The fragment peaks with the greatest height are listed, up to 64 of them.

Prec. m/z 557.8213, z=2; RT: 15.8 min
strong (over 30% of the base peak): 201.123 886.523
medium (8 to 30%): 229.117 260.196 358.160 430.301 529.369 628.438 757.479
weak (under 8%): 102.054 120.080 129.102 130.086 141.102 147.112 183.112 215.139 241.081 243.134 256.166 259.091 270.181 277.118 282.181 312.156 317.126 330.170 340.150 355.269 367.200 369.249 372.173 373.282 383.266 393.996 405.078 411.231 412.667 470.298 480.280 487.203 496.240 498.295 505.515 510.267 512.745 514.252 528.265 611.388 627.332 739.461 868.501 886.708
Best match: DLEEVVGLLK
How sure: very high
Elemental formula: C50H87N11O17; Calculated monoisotopic mass: 1113.6281 Da; Error: -0.1 ppm; Share of listed intensity explained: 84%; Bond coverage: 8 of 9; Measured neutral mass: 1113.628 Da
Assignments:
201.123	a2+
886.523	y8+
430.301	y4+
529.369	y5+
757.479	y7+
229.117	b2+
628.438	y6+
260.196	y2+
358.160	b3+
259.091	int. EE
147.112	y1+
340.150	b3-H2O+
129.102	y1-H2O+
487.203	b4+
102.054	imm(E)
373.282	y3+
241.081	int. EE-H2O
130.086	y1-NH3+
270.181	int. VGL
243.134	int. LE
369.249	int. VVGL
256.166	int. VVG
355.269	y3-H2O+
372.173	int. LEE
383.266	int. VGLL
215.139	int. LE-CO

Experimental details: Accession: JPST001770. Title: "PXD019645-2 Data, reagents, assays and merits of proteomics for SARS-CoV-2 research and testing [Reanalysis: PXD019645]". The protease here was trypsin. Spectra were acquired on Orbitrap Fusion Lumos.